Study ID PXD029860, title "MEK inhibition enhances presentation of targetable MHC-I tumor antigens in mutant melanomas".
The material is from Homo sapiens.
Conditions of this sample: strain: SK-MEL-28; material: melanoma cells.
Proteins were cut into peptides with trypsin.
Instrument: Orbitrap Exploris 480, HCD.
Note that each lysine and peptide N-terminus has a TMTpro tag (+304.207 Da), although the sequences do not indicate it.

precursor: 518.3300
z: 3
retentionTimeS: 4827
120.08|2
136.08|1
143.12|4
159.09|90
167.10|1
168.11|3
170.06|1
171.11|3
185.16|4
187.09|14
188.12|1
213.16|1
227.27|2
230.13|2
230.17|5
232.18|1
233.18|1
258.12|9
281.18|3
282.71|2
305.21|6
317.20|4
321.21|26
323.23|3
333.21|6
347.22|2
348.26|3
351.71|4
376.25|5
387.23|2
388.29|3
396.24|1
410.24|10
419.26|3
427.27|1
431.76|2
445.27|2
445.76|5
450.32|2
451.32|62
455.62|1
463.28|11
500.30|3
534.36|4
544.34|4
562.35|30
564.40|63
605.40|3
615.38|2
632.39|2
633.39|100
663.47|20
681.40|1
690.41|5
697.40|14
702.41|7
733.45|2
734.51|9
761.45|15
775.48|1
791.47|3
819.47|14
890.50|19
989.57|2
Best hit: ASVAWAVLK - 0.99
Modified residues: only the fixed ones
Elemental formula: C61[13C]14H123N13[15N]4O17
Explained intensity: 75%
Neutral mass: 1551.968 Da
Matched peaks: 451.32 = y1 | 564.40 = y2 | 282.71 = y2++ | 663.47 = y3 | 734.51 = y4 | 376.25 = b1 | 463.28 = b2 | 562.35 = b3 | 633.39 = b4 | 819.47 = b5 | 890.50 = b6 | 989.57 = b7 | 445.27 = b2-H2O | 544.34 = b3-H2O | 615.38 = b4-H2O | 348.26 = a1 | 534.36 = a3 | 605.40 = a4 | 791.47 = a5 | 143.12 = internal VA-CO | 171.11 = internal VA | 185.16 = internal VL-CO | 213.16 = internal VL | 230.13 = internal AW-CO | 258.12 = internal AW | 159.09 = imm. W | 305.21 = intact tag